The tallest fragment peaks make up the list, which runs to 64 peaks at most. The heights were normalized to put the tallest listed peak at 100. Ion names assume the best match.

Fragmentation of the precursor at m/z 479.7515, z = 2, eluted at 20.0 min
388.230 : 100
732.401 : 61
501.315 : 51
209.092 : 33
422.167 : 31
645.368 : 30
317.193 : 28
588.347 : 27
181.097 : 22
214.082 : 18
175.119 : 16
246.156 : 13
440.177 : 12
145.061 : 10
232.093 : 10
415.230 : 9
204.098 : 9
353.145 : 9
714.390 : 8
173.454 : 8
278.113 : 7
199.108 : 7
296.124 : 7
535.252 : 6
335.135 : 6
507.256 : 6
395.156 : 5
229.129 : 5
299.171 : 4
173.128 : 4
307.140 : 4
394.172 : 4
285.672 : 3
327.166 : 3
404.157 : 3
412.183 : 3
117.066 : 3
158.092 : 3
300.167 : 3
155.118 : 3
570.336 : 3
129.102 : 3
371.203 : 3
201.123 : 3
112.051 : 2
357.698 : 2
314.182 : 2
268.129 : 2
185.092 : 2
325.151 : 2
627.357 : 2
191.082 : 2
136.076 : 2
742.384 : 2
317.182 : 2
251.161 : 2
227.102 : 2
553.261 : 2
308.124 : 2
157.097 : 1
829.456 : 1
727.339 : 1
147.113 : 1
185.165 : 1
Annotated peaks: y1 +R (175.119); y2 +A (246.156); y3 +A (317.193); y4 +A (388.230); y5 +I (501.315); y5++ (251.161); y6 +S (588.347); y7 +G (645.368); y8 +S (732.401); y9 +P (829.456); y9++ (415.230); b2 +EP (227.102); y1-NH3 (158.092); y2-NH3 (229.129); y3-NH3 (300.167); y4-NH3 (371.203); y6-H2O (570.336); y6-H2O++ (285.672); y7-H2O (627.357); y7-H2O++ (314.182); y8-H2O (714.390); y8-H2O++ (357.698); b2-H2O (209.092); b3-H2O (296.124); b4-H2O (353.145); b5-H2O (440.177); b6-H2O (553.261); a2 (199.108); int SG-CO (117.066); int SG (145.061); int PS-CO (157.097); int SI-CO (173.128); int PS (185.092); int SI (201.123); int SGS-H2O (214.082); int SGS (232.093)
Call: EPSGSIAAAR [confident, 99%]
Modified residues: none
Calculated monoisotopic mass: 957.4880 Da
Precursor error: +0.5 ppm
Explained intensity: 77%
Bond coverage: 9 of 9
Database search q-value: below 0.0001
Order not fixed by the main ion series: none

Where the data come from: The study's record names Sulfurospirillum multivorans and Sulfurospirillum cavolei NBRC 109482. Sample conditions: material: cells; extract: crude extract, short SDS gel cleanup. The proteins had been digested by trypsin. Measured on Orbitrap Fusion (HCD).